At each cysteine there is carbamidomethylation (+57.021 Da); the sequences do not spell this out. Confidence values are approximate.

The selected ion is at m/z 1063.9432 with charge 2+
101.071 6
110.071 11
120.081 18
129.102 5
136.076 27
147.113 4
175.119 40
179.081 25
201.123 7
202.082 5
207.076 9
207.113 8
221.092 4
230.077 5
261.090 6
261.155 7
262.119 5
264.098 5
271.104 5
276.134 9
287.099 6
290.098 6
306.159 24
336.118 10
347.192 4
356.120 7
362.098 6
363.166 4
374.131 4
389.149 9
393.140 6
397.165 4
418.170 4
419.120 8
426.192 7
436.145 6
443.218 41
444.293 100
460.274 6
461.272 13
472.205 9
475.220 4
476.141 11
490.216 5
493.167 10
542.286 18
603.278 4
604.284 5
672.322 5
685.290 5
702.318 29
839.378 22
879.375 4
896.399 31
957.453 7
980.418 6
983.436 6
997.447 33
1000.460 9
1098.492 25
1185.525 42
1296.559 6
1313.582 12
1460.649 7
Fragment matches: 175.119 y1 +R; 306.159 y2 +M; 443.218 y3 +H; 542.286 y4 +V; 702.318 y5 +C; 839.378 y6 +H; 896.399 y7 +G; 997.447 y8 +T; 1098.492 y9 +T; 1185.525 y10 +S; 1313.582 y11 +Q; 1460.649 y12 +F; 207.076 b1 +[Carbamyl]-Y; 264.098 b2 +G; 436.145 b4 +DG; 493.167 b5 +G; 426.192 y3-NH3; 685.290 y5-NH3; 879.375 y7-NH3; 980.418 y8-NH3; 1296.559 y11-NH3; 179.081 a1; 202.082 int(GGS); 230.077 int(GDG); 276.134 int(FQ); 287.099 int(GDGG); 363.166 int(SFQ); 397.165 int(HCV); 101.071 imm(Q); 110.071 imm(H); 120.081 imm(F); 136.076 imm(Y)
Candidates, best first:
  [Carbamyl]-YGDGGSSFQSTTGHCVHMR - 99%
Chemical formula: C86H127N29O31S2
Error: +1.1 ppm
Matched intensity: 63%
From protein: Heterogeneous nuclear ribonucleoprotein H2 (HNRNPH2, P55795)
Protein positions: 276-294
Measured neutral mass: 2125.872 Da

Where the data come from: The sample was prepared from Homo sapiens. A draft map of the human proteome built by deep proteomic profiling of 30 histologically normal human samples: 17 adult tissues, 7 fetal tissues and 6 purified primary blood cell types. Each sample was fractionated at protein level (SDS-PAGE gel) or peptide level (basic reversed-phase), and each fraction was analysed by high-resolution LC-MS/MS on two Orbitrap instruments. The digesting enzyme was trypsin. Fragmented by HCD.